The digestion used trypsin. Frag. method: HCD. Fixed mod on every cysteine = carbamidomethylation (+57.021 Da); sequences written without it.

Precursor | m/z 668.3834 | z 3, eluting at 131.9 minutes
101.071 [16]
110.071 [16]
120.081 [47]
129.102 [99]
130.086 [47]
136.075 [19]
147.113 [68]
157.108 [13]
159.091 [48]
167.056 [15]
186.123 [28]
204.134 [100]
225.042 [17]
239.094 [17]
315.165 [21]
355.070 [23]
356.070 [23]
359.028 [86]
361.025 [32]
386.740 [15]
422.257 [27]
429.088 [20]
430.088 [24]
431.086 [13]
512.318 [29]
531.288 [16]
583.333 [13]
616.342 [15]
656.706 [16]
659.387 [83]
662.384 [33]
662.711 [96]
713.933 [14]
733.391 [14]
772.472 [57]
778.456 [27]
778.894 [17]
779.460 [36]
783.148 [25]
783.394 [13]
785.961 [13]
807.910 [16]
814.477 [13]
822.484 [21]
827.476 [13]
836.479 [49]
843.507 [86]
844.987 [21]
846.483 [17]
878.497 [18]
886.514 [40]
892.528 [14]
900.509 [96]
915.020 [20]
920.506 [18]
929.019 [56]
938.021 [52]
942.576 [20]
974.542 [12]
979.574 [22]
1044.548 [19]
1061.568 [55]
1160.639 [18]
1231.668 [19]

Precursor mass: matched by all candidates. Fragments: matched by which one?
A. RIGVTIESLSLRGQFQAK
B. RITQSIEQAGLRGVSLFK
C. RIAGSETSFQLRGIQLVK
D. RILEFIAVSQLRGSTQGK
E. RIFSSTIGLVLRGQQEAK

D. b and y ion matches: 2 for A, 4 for B, 2 for C, 22 for D and 2 for E.

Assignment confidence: confident
Ion assignments:
  101.07 imm. Q
  120.08 imm. F
  129.10 y1-H2O
  130.09 y1-NH3
  147.11 y1
  186.12 y2-H2O
  204.13 y2
  315.17 y3-NH3
  386.74 b6 2+
  422.26 b7 2+
  512.32 b4
  531.29 y10 2+
  616.34 y12 2+
  659.39 b5
  662.38 parent-H2O 3+
  662.71 parent-NH3 3+
  713.93 b12 2+
  733.39 y7
  772.47 b6
  785.96 b14 2+
  827.48 b15-H2O 2+
  836.48 b15 2+
  843.51 b7
  846.48 y8
  900.51 b16 2+
  915.02 y17-H2O 2+
  920.51 b17-NH3 2+
  929.02 b17 2+
  942.58 b8
  974.54 y9
  1044.55 y10-NH3
  1061.57 y10
  1160.64 y11
  1231.67 y12